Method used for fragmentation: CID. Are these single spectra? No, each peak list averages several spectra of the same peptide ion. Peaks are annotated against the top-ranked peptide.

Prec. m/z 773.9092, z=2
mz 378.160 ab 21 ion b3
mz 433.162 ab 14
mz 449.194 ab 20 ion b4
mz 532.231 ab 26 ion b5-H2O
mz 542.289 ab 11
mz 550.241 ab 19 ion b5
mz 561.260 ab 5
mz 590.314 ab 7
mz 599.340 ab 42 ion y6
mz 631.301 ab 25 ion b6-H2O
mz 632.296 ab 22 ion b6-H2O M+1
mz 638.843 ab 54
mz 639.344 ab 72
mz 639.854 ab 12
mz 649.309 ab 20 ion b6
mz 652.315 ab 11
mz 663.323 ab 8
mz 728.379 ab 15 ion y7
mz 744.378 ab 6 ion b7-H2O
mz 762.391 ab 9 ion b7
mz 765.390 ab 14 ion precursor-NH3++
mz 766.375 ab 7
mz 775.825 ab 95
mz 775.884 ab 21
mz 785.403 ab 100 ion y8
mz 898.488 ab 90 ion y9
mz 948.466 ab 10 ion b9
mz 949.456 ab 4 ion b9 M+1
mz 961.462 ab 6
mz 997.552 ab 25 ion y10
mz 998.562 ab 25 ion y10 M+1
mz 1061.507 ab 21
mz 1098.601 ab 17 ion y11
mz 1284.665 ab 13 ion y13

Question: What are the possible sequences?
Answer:
1. VYDATVIGEPQAVGK (confidence 99%)

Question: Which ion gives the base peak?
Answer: At m/z 785.403: y8, corresponding to the last 8 residues (GEPQAVGK), charge 1+.

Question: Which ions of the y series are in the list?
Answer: y6, y7, y8, y9, y10, y11 and y13.